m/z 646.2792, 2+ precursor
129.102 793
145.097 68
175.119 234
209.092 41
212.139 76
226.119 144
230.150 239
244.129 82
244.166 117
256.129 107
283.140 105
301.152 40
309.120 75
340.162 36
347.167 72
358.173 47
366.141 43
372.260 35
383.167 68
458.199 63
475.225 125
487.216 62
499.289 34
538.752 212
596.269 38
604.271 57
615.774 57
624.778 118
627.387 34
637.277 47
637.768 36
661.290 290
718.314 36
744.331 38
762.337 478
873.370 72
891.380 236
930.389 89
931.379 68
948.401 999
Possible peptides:
  [Carbamyl]-GDKGETGEQGDR (0.99)
Molecular formula: C48H78N18O24
Calculated monoisotopic mass: 1290.5436 Da
Error: +0.2 ppm
Backbone bonds with an ion: 10 of 11
Protein's organism: Homo sapiens
Measured neutral mass: 1290.544 Da
Residues the ladder does not order: G10-D11
Fragment assignments:
175.119  y1
244.129  int DK
301.152  int DKG
347.167  y3
383.167  b4-H2O
458.199  y4-NH3
475.225  y4
538.752  y10(2+)
596.269  y11(2+)
604.271  y5
637.277  prec-H2O(2+)
637.768  prec-NH3(2+)
661.290  y6
744.331  y7-H2O
762.337  y7
873.370  y8-H2O
891.380  y8
930.389  y9-H2O
931.379  y9-NH3
948.401  y9

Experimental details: The analysed material came from Homo sapiens. Conditions of this sample: clinical group: histologically normal; time: fetal; material: ovary; extract: basic reversed-phase peptide fractionation; method: basic reversed-phase fractionation, LTQ Orbitrap Elite; fraction: 20. Protease used: trypsin. MS2 fragmentation method: HCD.